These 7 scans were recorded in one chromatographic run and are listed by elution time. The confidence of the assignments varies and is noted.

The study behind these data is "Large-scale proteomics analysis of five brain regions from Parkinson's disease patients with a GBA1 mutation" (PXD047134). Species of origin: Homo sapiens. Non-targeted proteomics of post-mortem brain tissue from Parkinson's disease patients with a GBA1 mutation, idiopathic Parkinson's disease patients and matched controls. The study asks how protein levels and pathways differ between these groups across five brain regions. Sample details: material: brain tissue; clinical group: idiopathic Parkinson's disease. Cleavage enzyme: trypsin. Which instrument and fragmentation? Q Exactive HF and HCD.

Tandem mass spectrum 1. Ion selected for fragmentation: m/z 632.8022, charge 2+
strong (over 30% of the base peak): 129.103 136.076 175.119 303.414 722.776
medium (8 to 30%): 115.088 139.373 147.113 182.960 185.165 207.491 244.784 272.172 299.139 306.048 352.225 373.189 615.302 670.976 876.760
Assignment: unassigned

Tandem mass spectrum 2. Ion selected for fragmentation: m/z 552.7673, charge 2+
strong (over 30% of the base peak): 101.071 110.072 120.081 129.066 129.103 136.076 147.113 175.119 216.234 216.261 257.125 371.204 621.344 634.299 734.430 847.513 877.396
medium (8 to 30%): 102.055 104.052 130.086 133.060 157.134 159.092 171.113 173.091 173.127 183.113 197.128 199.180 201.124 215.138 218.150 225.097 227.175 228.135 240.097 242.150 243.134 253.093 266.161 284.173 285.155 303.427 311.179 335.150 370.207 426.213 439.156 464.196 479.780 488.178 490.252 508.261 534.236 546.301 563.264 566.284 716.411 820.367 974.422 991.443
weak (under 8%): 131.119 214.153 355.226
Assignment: INGWAVEC(+57.02)R, 99%
Modified residues: carbamidomethylation on C8; Theoretical neutral mass: 1103.5182 Da; Bonds covered: 8 of 8; Protein: Propionyl-CoA carboxylase alpha chain, mitochondrial (PCCA, P05165)
Interpreted peaks: {"E immonium": 102.06, "W immonium": 159.09, "y1": 175.12, "b2": 228.14, "b3": 285.16, "y2": 335.15, "y3": 464.20, "y4": 563.26, "y5": 634.30, "y6": 820.37, "y7": 877.40, "y8-NH3": 974.42, "y8": 991.44}

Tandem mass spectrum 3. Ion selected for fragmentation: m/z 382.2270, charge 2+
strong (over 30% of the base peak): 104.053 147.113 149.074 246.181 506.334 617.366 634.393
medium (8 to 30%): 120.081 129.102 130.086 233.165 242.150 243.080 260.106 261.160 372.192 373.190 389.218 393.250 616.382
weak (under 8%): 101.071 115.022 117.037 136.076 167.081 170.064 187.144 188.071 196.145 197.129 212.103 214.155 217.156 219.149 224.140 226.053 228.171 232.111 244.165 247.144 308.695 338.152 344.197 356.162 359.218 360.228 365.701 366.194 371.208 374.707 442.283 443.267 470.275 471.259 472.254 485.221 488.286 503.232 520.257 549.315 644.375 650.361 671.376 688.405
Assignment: none found

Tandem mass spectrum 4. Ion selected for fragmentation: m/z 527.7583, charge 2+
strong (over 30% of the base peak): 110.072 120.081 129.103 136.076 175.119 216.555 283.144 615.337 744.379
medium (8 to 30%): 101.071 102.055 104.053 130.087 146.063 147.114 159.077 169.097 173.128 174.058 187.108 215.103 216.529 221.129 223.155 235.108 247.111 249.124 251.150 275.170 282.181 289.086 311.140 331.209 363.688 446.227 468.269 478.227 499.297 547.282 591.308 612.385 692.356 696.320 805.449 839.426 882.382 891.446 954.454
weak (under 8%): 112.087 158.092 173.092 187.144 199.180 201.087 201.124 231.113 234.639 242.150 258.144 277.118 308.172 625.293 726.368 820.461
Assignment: YFEFHGVR, 99%
Modified residues: none; Theoretical neutral mass: 1053.5032 Da; Bonds covered: 6 of 7; Protein: Sulfotransferase 4A1 (SULT4A1, Q9BR01)
Interpreted peaks: {"E immonium": 102.06, "H immonium": 110.07, "R-NH3 immonium": 112.09, "F immonium": 120.08, "Y immonium": 136.08, "y1-NH3": 158.09, "y1": 175.12, "y4^2": 234.64, "int FE-CO": 249.12, "int FE": 277.12, "a2": 283.14, "y5^2": 308.17, "b2": 311.14, "y3": 331.21, "y6-H2O^2": 363.69, "y7^2": 446.23, "y4": 468.27, "y5": 615.34, "y6-H2O": 726.37, "y6": 744.38, "y7": 891.45}

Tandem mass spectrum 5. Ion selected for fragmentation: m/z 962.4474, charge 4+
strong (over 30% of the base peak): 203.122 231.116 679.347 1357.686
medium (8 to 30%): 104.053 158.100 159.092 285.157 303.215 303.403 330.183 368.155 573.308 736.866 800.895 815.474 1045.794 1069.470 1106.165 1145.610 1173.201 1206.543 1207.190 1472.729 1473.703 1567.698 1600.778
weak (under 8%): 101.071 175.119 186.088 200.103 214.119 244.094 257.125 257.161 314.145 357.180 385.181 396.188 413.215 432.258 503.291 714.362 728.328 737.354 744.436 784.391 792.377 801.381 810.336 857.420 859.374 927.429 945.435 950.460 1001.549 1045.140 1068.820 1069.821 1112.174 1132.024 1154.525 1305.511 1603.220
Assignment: MVVGGAQAGDAGTYHC(+57.02)TAAEWIQDPDGSWAQIAEKR, 90%
Modified residues: carbamidomethylation on C16; Theoretical neutral mass: 3845.7526 Da; Bonds covered: 15 of 35; Protein: Immunoglobulin superfamily member 8 (IGSF8, Q969P0)
Interpreted peaks: {"Q immonium": 101.07, "M immonium": 104.05, "W immonium": 159.09, "y1": 175.12, "int GGA": 186.09, "int AQ": 200.10, "a2": 203.12, "int VGG": 214.12, "b2": 231.12, "int QD": 244.09, "int GAQ": 257.13, "int VGGA": 285.16, "y2": 303.22, "int GGAQ": 314.15, "b3": 330.18, "int IQD": 357.18, "y3": 432.26, "y4": 503.29, "y10^2": 573.31, "y12^2": 679.35, "b8": 714.36, "y13^2": 736.87, "y6": 744.44, "y14-NH3^2": 792.38, "y14^2": 800.90, "y7": 815.47, "y8": 1001.55, "y28^3": 1045.14, "y29^3": 1068.82, "y10": 1145.61, "y33^3": 1173.20, "y12": 1357.69, "y13": 1472.73, "y14": 1600.78}

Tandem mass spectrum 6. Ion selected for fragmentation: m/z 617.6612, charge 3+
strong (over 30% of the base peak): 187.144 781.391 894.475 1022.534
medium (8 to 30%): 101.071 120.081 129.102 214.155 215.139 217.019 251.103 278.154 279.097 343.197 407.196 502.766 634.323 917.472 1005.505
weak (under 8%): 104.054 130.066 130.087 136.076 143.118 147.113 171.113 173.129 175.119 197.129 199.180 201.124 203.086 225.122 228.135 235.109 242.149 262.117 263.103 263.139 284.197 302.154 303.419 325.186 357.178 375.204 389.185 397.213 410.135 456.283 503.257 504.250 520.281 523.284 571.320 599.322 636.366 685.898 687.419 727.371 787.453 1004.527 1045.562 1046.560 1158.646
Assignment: DYMAVLIKDDGTLQLR, 90%
Modified residues: none; Theoretical neutral mass: 1849.9608 Da; Bonds covered: 9 of 15; Protein: Contactin-associated protein 1 (CNTNAP1, P78357)
Interpreted peaks: {"Q immonium": 101.07, "M immonium": 104.05, "Y immonium": 136.08, "y1": 175.12, "a2": 251.10, "b2": 279.10, "b3": 410.14, "y9^2": 523.28, "y10-NH3^2": 571.32, "y11^2": 636.37, "y12^2": 685.90, "y6": 687.42, "y8": 917.47, "y9": 1045.56, "y9 isotope": 1046.56, "y10": 1158.65}

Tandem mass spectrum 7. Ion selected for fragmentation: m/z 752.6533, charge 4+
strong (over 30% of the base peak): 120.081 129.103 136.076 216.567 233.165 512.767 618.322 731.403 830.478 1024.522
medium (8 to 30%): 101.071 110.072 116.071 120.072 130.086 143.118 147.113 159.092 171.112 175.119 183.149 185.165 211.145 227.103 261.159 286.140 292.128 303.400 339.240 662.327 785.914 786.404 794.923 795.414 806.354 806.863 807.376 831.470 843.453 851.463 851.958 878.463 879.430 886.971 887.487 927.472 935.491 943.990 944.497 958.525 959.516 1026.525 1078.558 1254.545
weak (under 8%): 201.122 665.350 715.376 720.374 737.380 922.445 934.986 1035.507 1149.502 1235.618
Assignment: QKHPDKEIEQLIELANYQVLSQQQK, 90%
Modified residues: none; Theoretical neutral mass: 3006.5774 Da; Bonds covered: 9 of 24; Protein: Sodium/calcium exchanger 1 (SLC8A1, P32418)
Interpreted peaks: {"a1": 101.07, "H immonium": 110.07, "b2-H2O^2": 120.08, "y1-H2O": 129.10, "y1-NH3": 130.09, "Y immonium": 136.08, "y1": 147.11, "y5": 618.32, "b11-NH3^2": 665.35, "y6": 731.40, "b13-H2O^2": 785.91, "b13-NH3^2": 786.40, "b13^2": 794.92, "y7": 830.48, "b14^2": 851.46, "b14^2 isotope": 851.96, "b15-NH3^2": 878.46, "b15^2": 886.97, "b16-H2O^2": 934.99, "b16-NH3^2": 935.49, "b16^2": 943.99, "y8": 958.53, "y10": 1235.62}